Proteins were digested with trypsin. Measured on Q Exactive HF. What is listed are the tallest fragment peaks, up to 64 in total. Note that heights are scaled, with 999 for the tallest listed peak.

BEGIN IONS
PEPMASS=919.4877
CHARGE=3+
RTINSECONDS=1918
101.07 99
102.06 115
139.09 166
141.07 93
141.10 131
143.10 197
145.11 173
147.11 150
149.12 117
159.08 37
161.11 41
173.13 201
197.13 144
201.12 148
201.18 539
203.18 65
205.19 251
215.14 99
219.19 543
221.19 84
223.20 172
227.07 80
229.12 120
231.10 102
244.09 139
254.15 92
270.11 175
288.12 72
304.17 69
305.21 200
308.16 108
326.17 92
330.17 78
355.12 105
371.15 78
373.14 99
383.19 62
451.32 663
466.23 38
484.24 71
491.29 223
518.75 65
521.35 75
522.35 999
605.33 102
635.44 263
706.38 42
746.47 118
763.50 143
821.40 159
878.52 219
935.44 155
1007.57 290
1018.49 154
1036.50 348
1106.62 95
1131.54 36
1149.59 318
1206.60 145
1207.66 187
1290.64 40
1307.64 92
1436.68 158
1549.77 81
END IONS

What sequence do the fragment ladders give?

Neutral precursor mass: 2755.441 Da, from m/z 919.4877 at charge 3+.

y ladder, starting at 19.018 for water plus a proton, read from the C-terminus:
y1 451.32: +432.30 = K(+304.21)
y2 522.35: +71.03 = A
y3 635.44: +113.09 = L/I
y4 763.50: +128.06 = Q
y5 878.52: +115.02 = D
y6 1007.57: +129.05 = E
y7 1106.62: +99.05 = V
y8 1207.66: +101.04 = T
Whole peptide (MH+) minus the last y ion: 1548.79 = a stretch of undetermined residues

The b-ion series, read from the N-terminus, with a start of 1.007 (one proton):
b1 491.29: +490.28 = W with the terminal +304.21
b2 605.33: +114.04 = N
b3 706.38: +101.05 = T
b4 821.40: +115.02 = D
b5 935.44: +114.04 = N
b6 1036.50: +101.06 = T
b7 1149.59: +113.09 = L/I
b8 1206.60: +57.01 = G
b9 1307.64: +101.04 = T
b10 1436.68: +129.04 = E
b11 1549.77: +113.09 = L/I

Sequence matched: (itraq8)-WNTDNTLGTEITVEDQIAK(itraq8) (theoretical mass 2755.449 Da). The mass differences alone cannot distinguish L from I.

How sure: confident
Peak assignments:
522.35: y(2)
451.32: y(1)
1036.50: b(6)
1149.59: b(7)
1007.57: y(6)
635.44: y(3)
491.29: b(1)
878.52: y(5)
173.13: internal TV-28
305.21: whole tag
1207.66: y(8)
270.11: internal GTE-18
821.40: b(4)
1436.68: b(10)
935.44: b(5)
1018.49: b(6)-18
201.12: internal TV
1206.60: b(8)
197.13: internal TL-18
763.50: y(4)
244.09: internal DQ
229.12: internal VE
746.47: y(4)-17
102.06: imm. E
355.12: internal EDQ-18
605.33: b(2)
231.10: internal TE
215.14: internal TL
101.07: imm. Q
373.14: internal EDQ
1106.62: y(7)
141.07: internal GT-18
1307.64: b(9)
1549.77: b(11)
330.17: internal TVE
288.12: internal GTE
706.38: b(3)
1290.64: b(9)-17
159.08: internal GT